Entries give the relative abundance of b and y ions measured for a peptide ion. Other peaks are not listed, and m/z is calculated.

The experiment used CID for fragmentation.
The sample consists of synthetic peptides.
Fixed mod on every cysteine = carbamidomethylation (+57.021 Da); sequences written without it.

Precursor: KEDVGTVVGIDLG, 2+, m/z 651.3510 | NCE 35
(189.123, 2) <y2>;
(258.145, 1) <b2>;
(304.150, 15) <y3>;
(373.172, 5) <b3>;
(417.234, 3) <y4>;
(443.237, 2) <b9++>;
(472.240, 12) <b4>;
(474.256, 18) <y5>;
(499.779, 7) <b10++>;
(529.262, 9) <b5>;
(557.293, 41) <b11++>;
(573.324, 38) <y6>;
(613.835, 100) <b12++>;
(630.309, 21) <b6>;
(672.393, 9) <y7>;
(729.378, 41) <b7>;
(773.440, 4) <y8>;
(828.446, 68) <b8>;
(830.462, 11) <y9>;
(885.468, 6) <b9>;
(929.530, 6) <y10>;
(998.552, 63) <b10>;
(1044.557, 2) <y11>;
(1113.579, 29) <b11>

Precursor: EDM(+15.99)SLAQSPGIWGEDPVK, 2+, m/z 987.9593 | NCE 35
(343.234, 10) <y3>;
(392.112, 2) <b3>;
(458.261, 6) <y4>;
(479.144, 2) <b4>;
(500.759, 1) <y9++>;
(549.285, 1) <y10++>;
(587.304, 1) <y5>;
(592.228, 9) <b5>;
(592.801, 2) <y11++>;
(644.325, 30) <y6>;
(663.265, 9) <b6>;
(692.349, 2) <y13++>;
(791.324, 18) <b7>;
(792.407, 6) <y15++>;
(830.404, 39) <y7>;
(865.925, 9) <y16++>;
(878.356, 22) <b8>;
(923.438, 8) <y17++>;
(943.488, 6) <y8>;
(1000.510, 5) <y9>;
(1032.430, 1) <b10>;
(1097.563, 100) <y10>;
(1145.514, 12) <b11>;
(1184.595, 77) <y11>;
(1312.653, 26) <y12>;
(1331.594, 12) <b12>;
(1383.690, 45) <y13>;
(1388.615, 1) <b13>;
(1496.774, 4) <y14>;
(1517.658, 6) <b14>;
(1583.806, 2) <y15>;
(1632.685, 5) <b15>;
(1828.806, 3) <b17>

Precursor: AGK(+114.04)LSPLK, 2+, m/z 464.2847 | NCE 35
(147.113, 10) <y1>;
(260.197, 5) <y2>;
(357.250, 85) <y3>;
(371.204, 79) <b3>;
(391.232, 3) <b7++>;
(400.255, 100) <y6++>;
(428.766, 48) <y7++>;
(444.282, 94) <y4>;
(484.288, 58) <b4>;
(557.366, 97) <y5>;
(571.320, 46) <b5>;
(668.373, 4) <b6>;
(781.457, 34) <b7>;
(799.504, 8) <y6>;
(856.525, 2) <y7>

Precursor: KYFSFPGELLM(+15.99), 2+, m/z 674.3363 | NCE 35
(279.137, 25) <y2>;
(292.166, 6) <b2>;
(392.221, 15) <y3>;
(439.234, 21) <b3>;
(478.729, 1) <b8++>;
(521.264, 3) <y4>;
(526.266, 24) <b4>;
(535.271, 8) <b9++>;
(578.285, 13) <y5>;
(591.813, 17) <b10++>;
(770.387, 8) <b6>;
(822.407, 19) <y7>;
(827.409, 3) <b7>;
(909.439, 17) <y8>;
(956.451, 28) <b8>;
(1056.507, 5) <y9>;
(1069.535, 50) <b9>;
(1182.619, 100) <b10>

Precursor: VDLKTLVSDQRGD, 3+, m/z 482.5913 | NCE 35
(191.066, 1) <y2>;
(215.103, 20) <b2>;
(238.117, 2) <y4++>;
(295.630, 9) <y5++>;
(328.187, 4) <b3>;
(335.710, 4) <b6++>;
(339.146, 68) <y6++>;
(347.167, 9) <y3>;
(385.245, 41) <b7++>;
(388.680, 11) <y7++>;
(428.761, 16) <b8++>;
(445.222, 3) <y8++>;
(456.282, 2) <b4>;
(475.226, 14) <y4>;
(495.746, 2) <y9++>;
(550.303, 8) <b10++>;
(557.329, 2) <b5>;
(559.794, 21) <y10++>;
(590.253, 28) <y5>;
(616.336, 72) <y11++>;
(628.354, 8) <b11++>;
(656.865, 6) <b12++>;
(670.413, 45) <b6>;
(673.849, 41) <y12++>;
(677.285, 100) <y6>;
(769.482, 43) <b7>;
(776.353, 4) <y7>;
(856.514, 3) <b8>

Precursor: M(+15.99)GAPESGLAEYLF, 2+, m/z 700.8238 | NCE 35
(205.064, 3) <b2>;
(276.101, 17) <b3>;
(279.170, 19) <y2>;
(442.234, 33) <y3>;
(502.197, 33) <b5>;
(571.276, 28) <y4>;
(589.229, 11) <b6>;
(642.313, 61) <y5>;
(646.250, 6) <b7>;
(759.334, 67) <b8>;
(812.419, 11) <y7>;
(830.371, 31) <b9>;
(899.451, 28) <y8>;
(959.414, 89) <b10>;
(1122.477, 100) <b11>;
(1125.546, 33) <y10>;
(1235.561, 36) <b12>

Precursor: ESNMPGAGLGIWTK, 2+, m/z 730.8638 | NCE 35
(331.125, 9) <b3>;
(434.240, 14) <y3>;
(462.165, 11) <b4>;
(500.285, 12) <y10++>;
(547.324, 10) <y4>;
(559.218, 3) <b5>;
(565.805, 2) <y11++>;
(604.345, 9) <y5>;
(616.240, 4) <b6>;
(622.826, 3) <y12++>;
(666.342, 8) <y13++>;
(687.277, 7) <b7>;
(717.429, 6) <y6>;
(774.451, 17) <y7>;
(845.488, 3) <y8>;
(857.382, 4) <b9>;
(902.509, 11) <y9>;
(914.404, 6) <b10>;
(999.562, 100) <y10>;
(1027.488, 6) <b11>;
(1130.603, 5) <y11>;
(1213.567, 3) <b12>;
(1314.615, 3) <b13>

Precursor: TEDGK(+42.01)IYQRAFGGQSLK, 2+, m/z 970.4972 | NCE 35
(346.124, 1) <b3>;
(347.229, 4) <y3>;
(532.309, 4) <y5>;
(567.283, 2) <b9++>;
(573.251, 4) <b5>;
(589.330, 13) <y6>;
(602.801, 1) <b10++>;
(627.833, 4) <y11++>;
(676.336, 1) <b11++>;
(684.375, 5) <y12++>;
(686.336, 6) <b6>;
(704.846, 2) <b12++>;
(736.399, 10) <y7>;
(769.428, 2) <y13++>;
(797.939, 100) <y14++>;
(807.436, 8) <y8>;
(840.902, 4) <b15++>;
(849.399, 1) <b7>;
(855.452, 36) <y15++>;
(897.444, 5) <b16++>;
(919.973, 4) <y16++>;
(963.537, 6) <y9>;
(977.457, 2) <b8>;
(1091.596, 7) <y10>;
(1133.559, 8) <b9>;
(1204.596, 8) <b10>;
(1254.659, 25) <y11>;
(1351.664, 21) <b11>;
(1367.743, 11) <y12>;
(1408.686, 9) <b12>;
(1465.707, 4) <b13>;
(1593.766, 9) <b14>;
(1594.870, 3) <y14>;
(1680.798, 5) <b15>;
(1793.882, 5) <b16>

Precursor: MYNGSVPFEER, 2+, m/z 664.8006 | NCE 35
(295.111, 6) <b2>;
(304.162, 3) <y2>;
(409.154, 4) <b3>;
(433.204, 2) <y3>;
(466.175, 2) <b4>;
(517.749, 6) <y9++>;
(553.208, 3) <b5>;
(580.273, 1) <y4>;
(599.280, 4) <y10++>;
(652.276, 14) <b6>;
(677.325, 100) <y5>;
(776.394, 17) <y6>;
(863.426, 8) <y7>;
(920.447, 15) <y8>;
(1034.490, 23) <y9>;
(1197.553, 1) <y10>

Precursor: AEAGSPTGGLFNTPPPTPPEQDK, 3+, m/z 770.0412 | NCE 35
(357.177, 4) <y6++>;
(416.178, 7) <b5>;
(456.227, 1) <y8++>;
(504.753, 7) <y9++>;
(553.280, 100) <y10++>;
(603.804, 5) <y11++>;
(614.278, 2) <b7>;
(616.294, 1) <y5>;
(660.825, 2) <y12++>;
(671.299, 2) <b8>;
(713.346, 10) <y6>;
(728.321, 3) <b9>;
(734.359, 13) <y13++>;
(790.901, 3) <y14++>;
(814.394, 1) <y7>;
(819.412, 2) <y15++>;
(841.405, 5) <b10>;
(911.447, 8) <y8>;
(946.973, 12) <y18++>;
(988.473, 4) <b11>;
(990.489, 5) <y19++>;
(1008.500, 16) <y9>;
(1019.000, 2) <y20++>;
(1054.518, 3) <y21++>;
(1102.516, 5) <b12>;
(1105.552, 10) <y10>;
(1203.564, 27) <b13>

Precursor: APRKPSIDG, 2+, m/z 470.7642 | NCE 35
(191.066, 5) <y2>;
(304.150, 2) <y3>;
(325.198, 3) <b3>;
(375.735, 35) <b7++>;
(386.719, 3) <y7++>;
(433.248, 100) <b8++>;
(435.246, 7) <y8++>;
(453.293, 21) <b4>;
(488.235, 5) <y5>;
(616.330, 2) <y6>;
(750.462, 6) <b7>

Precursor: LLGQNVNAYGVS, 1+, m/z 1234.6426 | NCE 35
(526.298, 2) <b5>;
(625.367, 8) <b6>;
(739.410, 4) <b7>;
(810.447, 14) <b8>;
(823.394, 2) <y8>;
(973.510, 32) <b9>;
(1008.474, 7) <y10>;
(1030.532, 12) <b10>;
(1129.600, 100) <b11>

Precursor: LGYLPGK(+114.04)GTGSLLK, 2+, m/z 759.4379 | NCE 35
(334.176, 23) <b3>;
(373.281, 1) <y3>;
(447.260, 7) <b4>;
(487.785, 2) <y9++>;
(517.334, 3) <y5>;
(536.311, 69) <y10++>;
(544.313, 1) <b5>;
(592.854, 27) <y11++>;
(618.382, 2) <y6>;
(674.385, 6) <y12++>;
(675.404, 14) <y7>;
(702.896, 6) <y13++>;
(843.472, 8) <b7>;
(900.494, 2) <b8>;
(917.541, 3) <y8>;
(974.563, 6) <y9>;
(1001.541, 2) <b9>;
(1071.616, 100) <y10>;
(1184.700, 3) <y11>;
(1258.679, 2) <b12>;
(1371.763, 3) <b13>

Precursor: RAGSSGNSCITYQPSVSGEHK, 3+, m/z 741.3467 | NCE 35
(284.172, 2) <y2>;
(315.651, 1) <b7++>;
(359.167, 3) <b8++>;
(372.199, 1) <b4>;
(413.214, 1) <y3>;
(420.714, 13) <y8++>;
(439.183, 3) <b9++>;
(459.231, 2) <b5>;
(470.236, 2) <y4>;
(484.743, 1) <y9++>;
(495.725, 3) <b10++>;
(516.253, 2) <b6>;
(546.249, 10) <b11++>;
(557.268, 13) <y5>;
(566.275, 4) <y10++>;
(616.799, 4) <y11++>;
(627.780, 10) <b12++>;
(630.295, 5) <b7>;
(656.336, 6) <y6>;
(673.341, 8) <y12++>;
(691.810, 20) <b13++>;
(717.327, 7) <b8>;
(753.356, 2) <y13++>;
(833.386, 3) <b16++>;
(840.421, 100) <y8>;
(853.894, 2) <y15++>;
(877.358, 11) <b9>;
(882.404, 2) <y16++>;
(905.413, 1) <b18++>;
(925.921, 3) <y17++>;
(968.480, 14) <y9>;
(969.934, 5) <b19++>;
(990.442, 22) <b10>;
(1033.466, 1) <y20++>;
(1038.464, 6) <b20++>;
(1091.490, 17) <b11>;
(1131.543, 9) <y10>;
(1232.591, 13) <y11>;
(1254.553, 7) <b12>;
(1382.612, 10) <b13>